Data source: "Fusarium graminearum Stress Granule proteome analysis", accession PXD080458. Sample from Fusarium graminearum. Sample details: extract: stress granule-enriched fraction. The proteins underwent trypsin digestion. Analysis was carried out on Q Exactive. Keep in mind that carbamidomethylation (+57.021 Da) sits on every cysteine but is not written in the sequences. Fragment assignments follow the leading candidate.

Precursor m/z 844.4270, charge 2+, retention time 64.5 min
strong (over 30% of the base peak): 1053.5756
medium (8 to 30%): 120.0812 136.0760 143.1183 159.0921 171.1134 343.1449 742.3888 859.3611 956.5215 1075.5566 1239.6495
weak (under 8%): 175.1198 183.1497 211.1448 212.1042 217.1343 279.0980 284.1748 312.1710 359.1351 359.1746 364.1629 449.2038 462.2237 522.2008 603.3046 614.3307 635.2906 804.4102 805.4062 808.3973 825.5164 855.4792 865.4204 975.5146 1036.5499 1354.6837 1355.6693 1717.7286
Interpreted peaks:
1053.5756 y9
136.0760 imm. Y
742.3888 y6
143.1183 a2
1239.6495 y10
159.0921 imm. W
956.5215 y8
171.1134 b2
1354.6837 y11
855.4792 y7
279.0980 int. YD
175.1198 y1
635.2906 b5
614.3307 y4
449.2038 b4
1036.5499 y9-17
Suggested sequence: GIYDWPTLGAYLYR
Estimated probability: 99%
Could also be: none
Molecular formula: C82H114N18O21; Precursor mass error: -0.7 ppm; Matched intensity: 63%; Bonds covered: 9 of 13; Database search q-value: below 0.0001; Observed mass: 1686.839 Da; Residues the ladder does not order: G1-I2, G9-A10, Y11-Y13